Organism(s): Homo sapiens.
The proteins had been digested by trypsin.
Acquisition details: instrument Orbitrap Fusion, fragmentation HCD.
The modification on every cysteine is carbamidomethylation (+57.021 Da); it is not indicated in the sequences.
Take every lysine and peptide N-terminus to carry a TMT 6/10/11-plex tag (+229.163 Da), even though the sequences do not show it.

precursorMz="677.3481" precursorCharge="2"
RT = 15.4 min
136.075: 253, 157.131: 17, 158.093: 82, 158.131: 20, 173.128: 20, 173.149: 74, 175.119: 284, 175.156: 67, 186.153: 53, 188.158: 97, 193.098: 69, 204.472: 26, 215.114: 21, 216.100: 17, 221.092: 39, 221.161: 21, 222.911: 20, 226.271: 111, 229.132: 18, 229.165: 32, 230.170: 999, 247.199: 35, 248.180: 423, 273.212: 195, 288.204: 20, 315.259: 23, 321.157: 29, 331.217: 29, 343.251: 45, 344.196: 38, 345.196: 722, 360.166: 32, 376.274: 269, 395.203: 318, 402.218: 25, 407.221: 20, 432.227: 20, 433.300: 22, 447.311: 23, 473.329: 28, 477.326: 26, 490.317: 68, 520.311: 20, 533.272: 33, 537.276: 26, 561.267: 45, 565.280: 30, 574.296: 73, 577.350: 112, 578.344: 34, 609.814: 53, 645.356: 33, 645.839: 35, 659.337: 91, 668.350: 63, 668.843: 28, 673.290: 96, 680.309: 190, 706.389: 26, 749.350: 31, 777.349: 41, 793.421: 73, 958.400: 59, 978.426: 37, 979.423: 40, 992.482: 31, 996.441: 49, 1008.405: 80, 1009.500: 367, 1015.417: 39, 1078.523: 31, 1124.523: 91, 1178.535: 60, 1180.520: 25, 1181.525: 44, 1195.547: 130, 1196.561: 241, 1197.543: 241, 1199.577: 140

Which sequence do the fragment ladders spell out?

Precursor m/z 677.3481 at 2+ works out to 1352.682 Da neutral mass.

Start at 19.018 (water plus a proton) and follow the y series from the C-terminus:
y1 376.274: +357.256 = K(+229.16)
y2 490.317: +114.043 = N
y3 577.350: +87.033 = S
y4 706.389: +129.039 = E
y5 793.421: +87.032 = S
y7 1009.500: +216.079 = a gap (could be D + T, or E + S, in either order)
Going from the last y ion to the whole peptide (MH+): 344.19 = possibly D, after taking off the terminal +229.16

b series, reading in from the N-terminus, initial value a proton (1.007):
b1 345.196: +344.189 = possibly D, after taking off the terminal +229.16
b2 432.227: +87.031 = S
b3 561.267: +129.040 = E
b5 777.349: +216.082 = a gap (could be D + T, or E + S, in either order)
b7 978.426: +201.077 = a gap (could be N + S, in either order)
From the end of the b ladder to the whole peptide (MH+, less water): 357.25 = K(+229.16)

That gives <344.189>SESESNK; these steps do not settle the rest.

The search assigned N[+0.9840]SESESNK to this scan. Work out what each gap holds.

[+229.1629]-N[+0.9840] accounts for the 344.189 gap (calc. 344.190).
Calculated mass 1352.683 Da; observed 1352.682 Da.

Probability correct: 0.99
What each peak is: 230.170 (intact tag) | 345.196 (b1) | 376.274 (y1) | 432.227 (b2) | 490.317 (y2) | 533.272 (a3) | 561.267 (b3) | 577.350 (y3) | 668.350 (precursor-H2O++) | 668.843 (precursor-NH3++) | 706.389 (y4) | 749.350 (a5) | 777.349 (b5) | 793.421 (y5) | 978.426 (b7) | 979.423 (b7 iso1) | 992.482 (y7-NH3) | 1009.500 (y7)